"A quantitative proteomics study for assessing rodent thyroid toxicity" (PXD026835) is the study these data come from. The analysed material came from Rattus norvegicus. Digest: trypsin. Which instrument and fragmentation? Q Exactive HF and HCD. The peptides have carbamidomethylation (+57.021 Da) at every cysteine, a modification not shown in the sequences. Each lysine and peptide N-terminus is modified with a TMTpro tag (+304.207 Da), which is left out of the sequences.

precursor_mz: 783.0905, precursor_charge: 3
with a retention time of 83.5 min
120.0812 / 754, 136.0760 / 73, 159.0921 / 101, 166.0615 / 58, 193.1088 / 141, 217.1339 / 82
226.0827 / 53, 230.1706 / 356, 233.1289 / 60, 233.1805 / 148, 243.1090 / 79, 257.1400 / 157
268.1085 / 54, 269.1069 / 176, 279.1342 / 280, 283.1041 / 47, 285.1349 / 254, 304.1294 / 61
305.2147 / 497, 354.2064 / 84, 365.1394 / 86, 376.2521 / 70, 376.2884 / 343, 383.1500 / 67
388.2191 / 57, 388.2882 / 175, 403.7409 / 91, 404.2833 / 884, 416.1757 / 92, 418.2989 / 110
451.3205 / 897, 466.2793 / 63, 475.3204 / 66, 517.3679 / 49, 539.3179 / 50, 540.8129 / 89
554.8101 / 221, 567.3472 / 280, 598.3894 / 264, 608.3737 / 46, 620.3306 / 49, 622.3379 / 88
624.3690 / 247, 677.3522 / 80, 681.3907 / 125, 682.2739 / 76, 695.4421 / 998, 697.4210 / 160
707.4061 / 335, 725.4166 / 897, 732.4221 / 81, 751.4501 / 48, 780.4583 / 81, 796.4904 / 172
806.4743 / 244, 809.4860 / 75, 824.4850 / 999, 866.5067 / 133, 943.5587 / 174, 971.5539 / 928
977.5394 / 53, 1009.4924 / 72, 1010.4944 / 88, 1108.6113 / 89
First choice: VYGTVFHMNQGNPFK
Est. probability: 99%
Modifications: only the fixed ones
Monoisotopic mass: 2346.2440 Da
Explained intensity: 77%
Observed mass: 2346.250 Da
Order not shown by the fragments: none
Explained peaks: {"451.3205": "y1+ +K", "598.3894": "y2+ +F", "695.4421": "y3+ +P", "809.4860": "y4+ +N", "866.5067": "y5+ +G", "404.2833": "b1+ +V", "567.3472": "b2+ +Y", "624.3690": "b3+ +G", "725.4166": "b4+ +T", "824.4850": "b5+ +V", "971.5539": "b6+ +F", "1108.6113": "b7+ +H", "554.8101": "b7++", "620.3306": "b8++ +M", "677.3522": "b9++ +N", "977.5394": "y6-NH3+", "707.4061": "b4-H2O+", "806.4743": "b5-H2O+", "376.2884": "a1+", "697.4210": "a4+", "796.4904": "a5+", "943.5587": "a6+", "243.1090": "internal-NQ", "257.1400": "internal-FH-CO", "269.1069": "internal-HM", "285.1349": "internal-FH", "383.1500": "internal-HMN", "416.1757": "internal-FHM", "120.0812": "F immonium", "136.0760": "Y immonium", "305.2147": "whole tag"}